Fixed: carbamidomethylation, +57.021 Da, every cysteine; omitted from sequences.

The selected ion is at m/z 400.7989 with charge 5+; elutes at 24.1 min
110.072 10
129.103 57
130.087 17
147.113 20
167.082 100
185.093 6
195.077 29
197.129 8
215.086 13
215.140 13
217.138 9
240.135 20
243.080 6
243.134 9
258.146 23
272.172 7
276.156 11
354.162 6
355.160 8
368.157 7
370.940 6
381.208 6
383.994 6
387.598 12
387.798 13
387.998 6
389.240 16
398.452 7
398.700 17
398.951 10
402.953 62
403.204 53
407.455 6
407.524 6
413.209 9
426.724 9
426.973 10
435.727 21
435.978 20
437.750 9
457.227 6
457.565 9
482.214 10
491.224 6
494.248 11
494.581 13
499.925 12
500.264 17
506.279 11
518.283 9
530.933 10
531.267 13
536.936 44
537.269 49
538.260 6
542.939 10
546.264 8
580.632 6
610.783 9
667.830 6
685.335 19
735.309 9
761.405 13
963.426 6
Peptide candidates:
1) EMIEKDQDHLDKEIEK | 99%
Elemental formula: C84H138N22O32S
Calculated mass: 1998.9568 Da
Precursor mass error: +0.6 ppm
Share of listed intensity explained: 27%
Bond coverage: 11 of 15
From protein: p53 and DNA damage-regulated protein 1 (PDRG1, Q9NUG6)
Organism: Homo sapiens
Assignments:
110.072 10 Imm-H
129.103 57 y1-18
130.087 17 y1-17
147.113 20 y1
167.082 100 ?
185.093 6 ?
195.077 29 ?
197.129 8 ?
215.086 13 ?
215.140 13 ?
217.138 9 ?
240.135 20 ?
243.080 6 b2-18
243.134 9 ?
258.146 23 y2-18
272.172 7 ?
276.156 11 y2
354.162 6 ?
355.160 8 ?
368.157 7 ?
370.940 6 ?
381.208 6 y6^2+
383.994 6 ?
387.598 12 ?
387.798 13 ?
387.998 6 ?
389.240 16 y3
398.452 7 ?
398.700 17 ?
398.951 10 ?
402.953 62 ?
403.204 53 ?
407.455 6 ?
407.524 6 ?
413.209 9 ?
426.724 9 ?
426.973 10 ?
435.727 21 ?
435.978 20 ?
437.750 9 y7^2+
457.227 6 y11^3+
457.565 9 y11^3+ isotope
482.214 10 ?
491.224 6 ?
494.248 11 ?
494.581 13 ?
499.925 12 y12^3+
500.264 17 ?
506.279 11 y8^2+
518.283 9 y4
530.933 10 ?
531.267 13 ?
536.936 44 ?
537.269 49 ?
538.260 6 ?
542.939 10 y13^3+
546.264 8 ?
580.632 6 y14^3+
610.783 9 ?
667.830 6 ?
685.335 19 y11^2+
735.309 9 ?
761.405 13 y6
963.426 6 ?

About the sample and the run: The sample was taken from Homo sapiens. Digestion enzyme: trypsin. Fragmentation used: HCD.